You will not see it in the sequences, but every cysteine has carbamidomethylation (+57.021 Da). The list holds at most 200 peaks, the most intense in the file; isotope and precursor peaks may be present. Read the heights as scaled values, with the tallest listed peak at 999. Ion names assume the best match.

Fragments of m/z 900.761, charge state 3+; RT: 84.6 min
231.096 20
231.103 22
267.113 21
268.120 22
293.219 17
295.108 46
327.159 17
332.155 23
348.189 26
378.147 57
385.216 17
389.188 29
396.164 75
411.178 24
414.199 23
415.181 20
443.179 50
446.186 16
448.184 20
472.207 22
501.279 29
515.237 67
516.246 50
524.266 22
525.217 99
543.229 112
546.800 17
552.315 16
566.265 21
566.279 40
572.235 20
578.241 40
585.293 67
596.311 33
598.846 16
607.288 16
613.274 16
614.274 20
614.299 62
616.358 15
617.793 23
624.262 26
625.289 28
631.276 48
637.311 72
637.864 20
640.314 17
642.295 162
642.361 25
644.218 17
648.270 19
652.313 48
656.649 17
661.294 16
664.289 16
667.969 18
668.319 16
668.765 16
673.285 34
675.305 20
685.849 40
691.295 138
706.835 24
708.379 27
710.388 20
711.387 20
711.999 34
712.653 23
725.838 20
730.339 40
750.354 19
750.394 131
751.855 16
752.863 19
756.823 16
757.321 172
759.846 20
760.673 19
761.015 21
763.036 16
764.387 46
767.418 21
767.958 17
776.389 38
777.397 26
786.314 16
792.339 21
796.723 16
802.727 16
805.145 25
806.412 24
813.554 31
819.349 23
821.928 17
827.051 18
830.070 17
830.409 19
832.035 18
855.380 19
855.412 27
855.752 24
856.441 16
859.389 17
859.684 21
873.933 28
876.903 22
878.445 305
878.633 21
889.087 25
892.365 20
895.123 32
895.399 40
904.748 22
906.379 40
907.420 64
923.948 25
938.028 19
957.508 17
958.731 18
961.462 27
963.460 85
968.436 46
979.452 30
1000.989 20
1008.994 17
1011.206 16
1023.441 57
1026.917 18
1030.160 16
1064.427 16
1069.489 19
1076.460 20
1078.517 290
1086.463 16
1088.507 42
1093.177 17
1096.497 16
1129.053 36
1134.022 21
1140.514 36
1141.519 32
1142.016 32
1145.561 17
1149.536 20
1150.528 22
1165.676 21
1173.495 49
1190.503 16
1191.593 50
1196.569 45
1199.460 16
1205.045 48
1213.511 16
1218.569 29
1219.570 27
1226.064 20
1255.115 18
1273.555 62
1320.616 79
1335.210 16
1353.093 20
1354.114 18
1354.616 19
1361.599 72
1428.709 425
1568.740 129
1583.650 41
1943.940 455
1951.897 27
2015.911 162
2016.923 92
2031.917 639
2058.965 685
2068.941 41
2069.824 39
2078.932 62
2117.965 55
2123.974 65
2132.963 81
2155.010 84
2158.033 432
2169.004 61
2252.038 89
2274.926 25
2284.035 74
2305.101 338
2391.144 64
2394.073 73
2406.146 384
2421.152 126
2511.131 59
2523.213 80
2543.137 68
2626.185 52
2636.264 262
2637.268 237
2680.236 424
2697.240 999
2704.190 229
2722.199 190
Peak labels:
- a2, 267.113
- b2, 295.108
- internal TFV, 348.189
- b3-H2O, 378.147
- b3, 396.164
- internal IHC, 411.178
- y3, 472.207
- internal PTSMV, 516.246
- b4-H2O, 525.217
- b4, 543.229
- y4, 585.293
- a5, 614.299
- b5, 642.295
- b6, 757.321
- y12 2+, 764.387
- y20 3+, 802.727
- y15 2+, 923.948
- y7, 961.462
- y16-H2O 2+, 963.460
- b10, 1173.495
- y9, 1218.569
- y9 iso1, 1219.570
- y11, 1428.709
- y16, 1943.940
- y17, 2058.965
- y18, 2158.033
- y19, 2305.101
- y20, 2406.146
Interpretation: M[+15.9949]FTFVDPTSMVPLQENVYIHCR, 99%
Chemical formula: C120H182N30O35S3 | Intensity explained: 31% | Bonds covered: 12 of 21 | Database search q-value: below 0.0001 | Neutral mass: 2699.261 Da

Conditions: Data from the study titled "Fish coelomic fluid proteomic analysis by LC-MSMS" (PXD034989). The peptides result from digestion with trypsin. MS/MS acquired on timsTOF Pro.